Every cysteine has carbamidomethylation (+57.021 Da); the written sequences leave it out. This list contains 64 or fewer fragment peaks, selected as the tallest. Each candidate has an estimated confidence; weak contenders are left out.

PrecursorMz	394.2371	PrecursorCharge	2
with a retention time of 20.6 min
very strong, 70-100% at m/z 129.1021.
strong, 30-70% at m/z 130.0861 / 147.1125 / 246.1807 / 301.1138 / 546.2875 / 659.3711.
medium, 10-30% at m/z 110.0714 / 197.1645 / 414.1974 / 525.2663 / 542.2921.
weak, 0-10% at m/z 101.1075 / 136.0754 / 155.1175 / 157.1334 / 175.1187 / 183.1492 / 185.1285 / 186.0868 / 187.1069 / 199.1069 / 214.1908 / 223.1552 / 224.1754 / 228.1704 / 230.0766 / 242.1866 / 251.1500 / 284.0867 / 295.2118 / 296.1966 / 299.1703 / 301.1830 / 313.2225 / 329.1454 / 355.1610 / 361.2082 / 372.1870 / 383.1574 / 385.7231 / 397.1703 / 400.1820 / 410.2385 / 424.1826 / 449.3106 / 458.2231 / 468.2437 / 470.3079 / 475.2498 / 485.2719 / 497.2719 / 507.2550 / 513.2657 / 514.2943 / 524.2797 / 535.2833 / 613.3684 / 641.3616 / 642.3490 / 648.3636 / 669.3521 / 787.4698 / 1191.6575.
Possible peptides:
* KLANDVK, 99%
PTMs: none | Chemical formula: C34H62N10O11 | Theoretical neutral mass: 786.4600 Da | Precursor error: -0.4 ppm | Explained intensity: 81% | Backbone bonds with an ion: 6 of 6 | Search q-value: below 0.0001 | Stretches of unproven order: none
Interpreted peaks: [(101.1075, "a1"), (129.1021, "y1-H2O"), (130.0861, "y1-NH3"), (147.1125, "y1"), (157.1334, "internal LA-CO"), (185.1285, "internal LA"), (186.0868, "internal AN"), (214.1908, "a2"), (224.1754, "b2-H2O"), (228.1704, "y2-H2O"), (230.0766, "internal ND"), (242.1866, "b2"), (246.1807, "y2"), (295.2118, "b3-H2O"), (296.1966, "b3-NH3"), (299.1703, "internal LAN"), (301.1138, "internal AND"), (313.2225, "b3"), (329.1454, "internal NDV"), (361.2082, "y3"), (385.7231, "precursor-NH3²⁺"), (400.1820, "internal ANDV"), (410.2385, "b4-NH3"), (414.1974, "internal LAND"), (458.2231, "y4-NH3"), (475.2498, "y4"), (514.2943, "a5"), (524.2797, "b5-H2O"), (525.2663, "b5-NH3"), (542.2921, "b5"), (546.2875, "y5"), (613.3684, "a6"), (641.3616, "b6"), (642.3490, "y6-NH3"), (659.3711, "y6"), (787.4698, "precursor")]

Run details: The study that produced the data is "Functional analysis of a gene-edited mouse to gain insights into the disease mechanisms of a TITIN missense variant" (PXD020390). Species: Mus musculus. Heart proteins fractionated into myofilament and cytoplasmic fractions; digestion on S-Trap 96-well plates following the manufacturer's protocol; LC-MS/MS on a Q Exactive. Recorded for this sample: material: heart. The peptides come from proteins digested with trypsin. The experiment used Q Exactive as its mass spectrometer.